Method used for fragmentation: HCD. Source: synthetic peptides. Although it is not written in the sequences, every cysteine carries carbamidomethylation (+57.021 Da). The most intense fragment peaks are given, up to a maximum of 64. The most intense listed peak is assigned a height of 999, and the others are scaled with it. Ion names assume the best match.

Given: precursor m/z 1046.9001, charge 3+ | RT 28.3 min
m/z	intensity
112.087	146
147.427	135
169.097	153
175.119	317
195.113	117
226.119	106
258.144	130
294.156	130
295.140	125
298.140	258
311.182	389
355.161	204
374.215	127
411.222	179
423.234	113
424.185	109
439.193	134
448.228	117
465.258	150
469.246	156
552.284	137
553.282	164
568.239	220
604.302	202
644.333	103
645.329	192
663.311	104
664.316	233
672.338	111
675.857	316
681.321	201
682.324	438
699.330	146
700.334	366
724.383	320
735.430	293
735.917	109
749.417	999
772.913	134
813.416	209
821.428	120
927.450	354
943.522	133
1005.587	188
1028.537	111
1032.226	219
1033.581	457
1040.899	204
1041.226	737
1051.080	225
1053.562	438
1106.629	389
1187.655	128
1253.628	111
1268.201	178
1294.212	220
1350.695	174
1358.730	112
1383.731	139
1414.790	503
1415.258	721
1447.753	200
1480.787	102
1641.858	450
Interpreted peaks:
112.09: imm R-NH3
175.12: y1
195.11: internal PP
294.16: b3-NH3
311.18: b3
374.22: y3
448.23: b5-NH3
465.26: b5
552.28: b6
604.30: y5
675.86: y12^2
724.38: y13^2
749.42: b16^2
772.91: y14^2
821.43: y15^2
927.45: y8
943.52: b20^2
1005.59: a11
1033.58: b11
1040.90: precursor-H2O^3
1041.23: precursor-NH3^3
1053.56: y20^2
1106.63: b23^2
1187.66: b13
1253.63: y11
1268.20: b26^2
1294.21: y25^2
1350.70: y12
1447.75: y13
1480.79: b16-NH3
1641.86: y15
Ranked matches:
#1 GPRPGSPSALLPGPGRPPPPPTKPPETEAQR - fairly confident
Modified residues: none | Formula: C139H224N42O41 | Intensity explained: 55% | Backbone bonds with an ion: 14 of 30